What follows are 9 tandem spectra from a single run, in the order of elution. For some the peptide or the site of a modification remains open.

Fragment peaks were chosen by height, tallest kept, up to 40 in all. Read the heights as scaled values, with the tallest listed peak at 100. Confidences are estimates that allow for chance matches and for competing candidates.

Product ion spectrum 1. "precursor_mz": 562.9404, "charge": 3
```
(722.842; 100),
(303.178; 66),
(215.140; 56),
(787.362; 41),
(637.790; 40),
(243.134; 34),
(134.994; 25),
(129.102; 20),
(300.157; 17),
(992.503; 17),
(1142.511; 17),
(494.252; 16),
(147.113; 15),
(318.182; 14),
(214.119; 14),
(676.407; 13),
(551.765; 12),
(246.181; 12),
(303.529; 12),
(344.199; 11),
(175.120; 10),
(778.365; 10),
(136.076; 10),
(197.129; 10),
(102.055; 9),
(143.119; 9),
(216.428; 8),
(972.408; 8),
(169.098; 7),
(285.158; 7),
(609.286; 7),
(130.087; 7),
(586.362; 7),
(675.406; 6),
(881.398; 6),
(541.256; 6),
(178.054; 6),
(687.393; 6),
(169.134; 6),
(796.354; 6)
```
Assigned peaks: 175.12 y(1), 303.18 y(2), 687.39 y(5), 344.20 y(5)++, 494.25 y(8)++, 551.77 y(9)++, 637.79 y(11)++, 722.84 y(13)++, 787.36 y(14)++, 243.13 b(2), 300.16 b(3), 778.37 y(14)-H2O++, 215.14 a(2), 102.06 imm. E
Leading candidate: LEGLGDN[+0.9840]ANDLRDQR
ID confidence: 0.75
Competing matches: IEGLGDN[+0.9840]ANDLRDQR 0.20
The I/L forms fit the peaks equally well.
Neutral mass: 1685.799 Da

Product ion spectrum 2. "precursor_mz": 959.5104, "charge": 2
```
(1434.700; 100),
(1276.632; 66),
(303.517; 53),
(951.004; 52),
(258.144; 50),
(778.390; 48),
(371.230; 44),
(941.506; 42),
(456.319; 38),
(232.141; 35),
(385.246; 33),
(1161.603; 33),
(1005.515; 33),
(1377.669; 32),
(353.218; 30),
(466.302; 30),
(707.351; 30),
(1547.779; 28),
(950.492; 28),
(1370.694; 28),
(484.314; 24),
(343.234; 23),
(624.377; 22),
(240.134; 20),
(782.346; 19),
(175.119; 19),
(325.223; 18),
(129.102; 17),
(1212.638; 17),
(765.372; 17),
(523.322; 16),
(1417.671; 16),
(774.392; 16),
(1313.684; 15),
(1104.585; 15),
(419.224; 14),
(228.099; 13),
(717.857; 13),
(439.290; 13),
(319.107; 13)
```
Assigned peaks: 175.12 y(1), 232.14 y(2), 707.35 y(6), 778.39 y(7), 1005.52 y(9), 1104.59 y(10), 1161.60 y(11), 1276.63 y(12), 1377.67 y(13), 1434.70 y(14), 717.86 y(14)++, 1547.78 y(15), 774.39 y(15)++, 258.14 b(3), 371.23 b(4), 484.31 b(5), 1212.64 y(12)-CH4SO, 1313.68 y(13)-CH4SO, 1417.67 y(14)-NH3, 240.13 b(3)-H2O, 353.22 b(4)-H2O, 466.30 b(5)-H2O, 523.32 b(6)-H2O, 624.38 b(7)-H2O, 129.10 a(2), 343.23 a(4), 456.32 a(5), 951.00 prec-NH3++, 385.25 int GTLL
Leading candidate: VGTLLGTN[+0.9840]GVNIATM[+15.9949]QVGR
ID confidence: 0.99
Mods: deamidation on N8 and oxidation on M15; Cleavages seen: 12 of 18; From protein: D-3-phosphoglycerate dehydrogenase (serA, A0ABT6TF53); Position in protein: 472-490; Neutral mass: 1917.006 Da; Order not shown by the fragments: V1-T3, N11-I12, T14-V17

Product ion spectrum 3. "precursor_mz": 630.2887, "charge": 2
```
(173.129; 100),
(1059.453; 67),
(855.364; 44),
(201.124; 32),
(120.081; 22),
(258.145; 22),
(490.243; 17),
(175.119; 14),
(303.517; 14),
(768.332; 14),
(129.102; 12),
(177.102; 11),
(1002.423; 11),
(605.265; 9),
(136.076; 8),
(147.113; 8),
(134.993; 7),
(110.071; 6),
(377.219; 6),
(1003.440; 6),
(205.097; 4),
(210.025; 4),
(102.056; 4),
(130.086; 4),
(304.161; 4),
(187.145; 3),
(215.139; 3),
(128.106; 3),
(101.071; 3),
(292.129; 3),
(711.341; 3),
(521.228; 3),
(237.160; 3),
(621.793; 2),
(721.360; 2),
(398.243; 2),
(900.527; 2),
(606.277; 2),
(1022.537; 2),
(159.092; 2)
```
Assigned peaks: nothing assigned
Leading candidate: unidentified
Neutral mass: 1258.563 Da

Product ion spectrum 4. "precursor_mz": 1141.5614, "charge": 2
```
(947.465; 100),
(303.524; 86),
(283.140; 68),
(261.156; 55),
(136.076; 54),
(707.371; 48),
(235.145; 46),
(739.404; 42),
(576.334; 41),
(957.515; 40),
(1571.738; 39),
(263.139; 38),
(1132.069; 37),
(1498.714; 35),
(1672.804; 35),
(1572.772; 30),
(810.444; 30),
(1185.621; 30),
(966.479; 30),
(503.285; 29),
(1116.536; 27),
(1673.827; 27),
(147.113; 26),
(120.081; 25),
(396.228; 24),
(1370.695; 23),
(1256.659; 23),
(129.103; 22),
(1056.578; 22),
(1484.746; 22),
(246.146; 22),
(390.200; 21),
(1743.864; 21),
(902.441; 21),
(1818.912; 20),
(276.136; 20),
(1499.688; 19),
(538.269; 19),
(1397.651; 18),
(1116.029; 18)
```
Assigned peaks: 147.11 y(1), 1185.62 y(11), 1256.66 y(12), 1370.70 y(13), 1484.75 y(14), 1743.86 y(17), 263.14 b(2), 538.27 b(5), 129.10 y(1)-H2O, 235.15 a(2), 1132.07 prec-H2O++, 276.14 int FGA, 120.08 imm. F, 136.08 imm. Y
Leading candidate: YVFGAATSNNADVFAYSAATIK at M+1
ID confidence: 0.90
Mods: none; Cleavages seen: 7 of 21; From protein: Xylose isomerase (xylA, A0ABT6TN86); Position in protein: 148-169; Neutral mass: 2281.108 Da (M+1 peak); Order not shown by the fragments: Y1-V2, F3-A5, A6-S8, D12-I21

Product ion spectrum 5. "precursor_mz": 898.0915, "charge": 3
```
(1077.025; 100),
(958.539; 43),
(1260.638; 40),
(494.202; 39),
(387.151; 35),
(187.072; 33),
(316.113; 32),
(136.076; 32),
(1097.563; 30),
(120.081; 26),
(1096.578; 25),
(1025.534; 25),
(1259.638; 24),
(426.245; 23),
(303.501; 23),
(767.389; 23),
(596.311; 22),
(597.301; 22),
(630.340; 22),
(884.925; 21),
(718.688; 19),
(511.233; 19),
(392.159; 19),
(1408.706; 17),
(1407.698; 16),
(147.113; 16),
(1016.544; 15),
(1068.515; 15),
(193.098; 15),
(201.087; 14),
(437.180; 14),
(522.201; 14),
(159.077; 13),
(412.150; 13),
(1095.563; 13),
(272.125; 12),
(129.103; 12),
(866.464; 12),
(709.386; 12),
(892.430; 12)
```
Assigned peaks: 426.25 y(4), 630.34 y(6), 767.39 y(7), 866.46 y(8), 884.93 y(16)++, 1077.03 y(20)++, 392.16 b(4), 1068.52 y(20)-NH3++, 522.20 b(5)-NH3, 193.10 a(2), 272.13 int PSS, 120.08 imm. F, 136.08 imm. Y
Leading candidate: GYNGFPSSIC[+57.0215]ASVNEELVHGFPGPR at M+1
ID confidence: 0.50
Competing matches: GYN[+0.9840]GFPSSIC[+57.0215]ASVNEELVHGFPGPR 0.40
Either deamidation, or the instrument picked a heavier isotope.
From protein: Methionine aminopeptidase (map, A0ABT6T9B9); Position in protein: 59-83; Neutral mass: 2691.253 Da (M+1 peak)

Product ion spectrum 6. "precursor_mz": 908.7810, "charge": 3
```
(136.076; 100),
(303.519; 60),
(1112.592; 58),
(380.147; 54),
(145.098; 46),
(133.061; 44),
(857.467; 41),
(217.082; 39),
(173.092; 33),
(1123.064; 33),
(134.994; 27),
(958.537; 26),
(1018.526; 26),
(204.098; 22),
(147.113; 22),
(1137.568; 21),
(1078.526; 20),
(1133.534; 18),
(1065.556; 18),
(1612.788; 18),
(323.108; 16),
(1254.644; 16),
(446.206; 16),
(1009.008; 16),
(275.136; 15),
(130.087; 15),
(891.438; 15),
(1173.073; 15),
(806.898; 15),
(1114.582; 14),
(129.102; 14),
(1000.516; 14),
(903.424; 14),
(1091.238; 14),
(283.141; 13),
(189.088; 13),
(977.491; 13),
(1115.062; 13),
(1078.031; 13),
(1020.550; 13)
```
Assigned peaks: 857.47 y(7), 958.54 y(8), 1112.59 y(10), 1612.79 y(14), 806.90 y(14)++, 1009.01 y(17)++, 1065.56 y(18)++, 1123.06 y(19)++, 217.08 b(2), 380.15 b(3), 189.09 a(2), 136.08 imm. Y
Leading candidate: TDYVDLYQIHTFDPGTPLEETLR at M+1
ID confidence: 0.90
Mods: none; Cleavages seen: 9 of 22; From protein: Aldo/keto reductase (KB449_09935, A0ABT6THG7); Position in protein: 110-132; Neutral mass: 2723.321 Da (M+1 peak); Order not shown by the fragments: T1-D2, Y7-I9, H10-D13, P14-G15, P17-R23

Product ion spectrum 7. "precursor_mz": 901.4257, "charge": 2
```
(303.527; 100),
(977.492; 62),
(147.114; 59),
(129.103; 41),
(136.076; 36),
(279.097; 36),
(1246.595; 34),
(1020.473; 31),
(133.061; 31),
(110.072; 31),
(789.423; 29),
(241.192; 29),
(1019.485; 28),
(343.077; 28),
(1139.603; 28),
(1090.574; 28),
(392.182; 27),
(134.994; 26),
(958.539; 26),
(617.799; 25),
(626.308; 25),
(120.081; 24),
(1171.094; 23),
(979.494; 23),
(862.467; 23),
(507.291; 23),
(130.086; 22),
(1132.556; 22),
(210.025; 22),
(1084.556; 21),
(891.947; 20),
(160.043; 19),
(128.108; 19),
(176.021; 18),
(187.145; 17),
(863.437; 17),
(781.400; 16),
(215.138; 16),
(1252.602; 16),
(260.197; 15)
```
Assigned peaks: 789.42 y(6), 1019.49 y(8), 1132.56 y(9), 1246.60 y(10), 279.10 b(2), 392.18 b(3), 120.08 imm. F, 136.08 imm. Y
Leading candidate: DYLYNIDDPEQFLR at M+1
ID confidence: 0.85
Mods: none; Cleavages seen: 6 of 13; From protein: Protein HflK (hflK, A0ABT6TRF5); Position in protein: 135-148; Neutral mass: 1800.837 Da (M+1 peak); Order not shown by the fragments: D1-Y2, P9-R14

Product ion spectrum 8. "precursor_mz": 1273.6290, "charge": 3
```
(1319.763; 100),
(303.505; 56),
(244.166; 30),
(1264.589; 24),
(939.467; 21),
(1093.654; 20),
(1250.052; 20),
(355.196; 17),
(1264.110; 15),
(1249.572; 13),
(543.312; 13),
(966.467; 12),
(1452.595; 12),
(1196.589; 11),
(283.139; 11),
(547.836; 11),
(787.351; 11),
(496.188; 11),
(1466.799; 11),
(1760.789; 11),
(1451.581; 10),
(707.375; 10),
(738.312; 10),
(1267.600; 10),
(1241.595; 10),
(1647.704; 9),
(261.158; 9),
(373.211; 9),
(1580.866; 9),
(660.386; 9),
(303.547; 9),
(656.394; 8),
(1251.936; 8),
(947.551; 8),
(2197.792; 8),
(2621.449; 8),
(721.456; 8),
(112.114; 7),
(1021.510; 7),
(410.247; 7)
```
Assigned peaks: 244.17 y(2), 373.21 y(3), 543.31 y(5), 656.39 y(6), 1093.65 y(10), 1319.76 y(12), 660.39 y(12)++, 1466.80 y(13), 1580.87 y(14), 1451.58 b(13), 1647.70 b(15), 1760.79 b(16), 1249.57 b(22)++, 355.20 y(3)-H2O, 787.35 b(8)-H2O, 496.19 int SM[+15.9949]NF, 1452.60 b(13) isotope
Leading candidate: DTTTGDTLC[+57.0215]DEKNPVILESM[+15.9949]NFPEPVIQLAVEPK at M+2
ID confidence: 0.90
Mods: carbamidomethylation on C9 and oxidation on M20; Cleavages seen: 11 of 33; Neutral mass: 3817.865 Da (M+2 peak); Order not shown by the fragments: D1-N13, P14-V15, L17-M20, P23-E24, P25-Q28, A30-V31, P33-K34

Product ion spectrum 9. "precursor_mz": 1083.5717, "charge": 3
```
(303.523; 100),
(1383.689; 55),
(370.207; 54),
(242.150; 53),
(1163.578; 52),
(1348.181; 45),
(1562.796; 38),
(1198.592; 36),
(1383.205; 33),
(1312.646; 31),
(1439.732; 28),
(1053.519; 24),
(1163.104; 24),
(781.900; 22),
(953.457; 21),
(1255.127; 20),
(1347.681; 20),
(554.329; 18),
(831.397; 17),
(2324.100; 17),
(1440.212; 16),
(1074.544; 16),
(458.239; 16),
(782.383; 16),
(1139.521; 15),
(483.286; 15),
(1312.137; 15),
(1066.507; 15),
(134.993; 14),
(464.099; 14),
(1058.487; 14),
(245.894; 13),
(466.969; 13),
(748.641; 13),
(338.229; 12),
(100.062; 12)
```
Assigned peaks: 458.24 y(4), 831.40 y(7), 1163.10 y(21)++, 1198.59 y(22)++, 1255.13 y(23)++, 1312.14 y(24)++, 1347.68 y(25)++, 1383.21 y(26)++, 1439.73 y(27)++, 242.15 b(2), 370.21 b(3), 483.29 b(4), 554.33 b(5), 1312.65 y(24)++ isotope, 1348.18 y(25)++ isotope
Leading candidate: IQQLAANLAGYSVN[+0.9840]VQPGEHVLIEMIGPER at M+1
ID confidence: 0.75
Competing matches: IQQLAANLAGYSVNVQ[+0.9840]PGEHVLIEMIGPER at M+1 0.15
From protein: Aminopeptidase (KB449_15895, A0ABT6TJN7); Position in protein: 6-35; Neutral mass: 3247.693 Da (M+1 peak)

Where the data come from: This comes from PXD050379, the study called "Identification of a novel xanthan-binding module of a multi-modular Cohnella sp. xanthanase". Origin (species): Cohnella sp. Sample details: strain: 56 VKM B-36720; genome: JAZDQE000000000; material: culture supernatant (secretome); extract: in-gel tryptic digest. The peptides result from digestion with trypsin. MS2 spectra: HCD, acquired on Q Exactive HF.